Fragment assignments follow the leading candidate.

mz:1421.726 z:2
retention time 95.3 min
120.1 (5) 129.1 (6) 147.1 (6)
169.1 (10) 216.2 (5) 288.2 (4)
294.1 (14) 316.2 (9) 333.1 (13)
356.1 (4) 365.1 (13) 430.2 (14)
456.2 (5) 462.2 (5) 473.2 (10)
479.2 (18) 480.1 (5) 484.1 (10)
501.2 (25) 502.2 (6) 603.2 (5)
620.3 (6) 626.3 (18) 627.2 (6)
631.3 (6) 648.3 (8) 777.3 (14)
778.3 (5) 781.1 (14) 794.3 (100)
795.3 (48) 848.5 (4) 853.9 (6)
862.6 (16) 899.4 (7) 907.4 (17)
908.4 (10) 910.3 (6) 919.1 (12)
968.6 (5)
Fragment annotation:
m/z 147.1: y1 +K
m/z 294.1: y2 +F
m/z 365.1: y3 +A
m/z 479.2: y4 +N
m/z 626.3: y5 +F
m/z 794.3: y7 +PA
m/z 907.4: y8 +I
m/z 216.2: b2 +NT
m/z 473.2: b5 +TGV
m/z 899.4: b9
m/z 781.1: b15++
m/z 862.6: b16++ +Y
m/z 919.1: b17++ +L
m/z 129.1: y1-H2O
m/z 462.2: y4-NH3
m/z 777.3: y7-NH3
m/z 356.1: b4-H2O
m/z 456.2: b5-NH3
m/z 120.1: F immonium
m/z 480.1: y4 isotope
m/z 627.2: y5 isotope
m/z 778.3: y7-NH3 isotope
m/z 795.3: y7 isotope
m/z 908.4: y8 isotope
Hits:
1) NTTGVGVNRPGC[+57.0215]FAEYLVIPAFNAFK | near certain, 99%
Modified residues: carbamidomethylation on C12
Elemental formula: C130H196N34O36S
Calculated monoisotopic mass: 2841.4272 Da
Intensity explained: 72%
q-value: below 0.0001
Precursor neutral mass: 2841.437 Da

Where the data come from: Taxon: Salmonella phage SPN3US. Recorded for this sample: material: cells; medium: M9CA medium with glucose. Protein digestion was performed with trypsin. These spectra were measured on Orbitrap Fusion Lumos. Expect fragment mass errors of up to 0.5 m/z.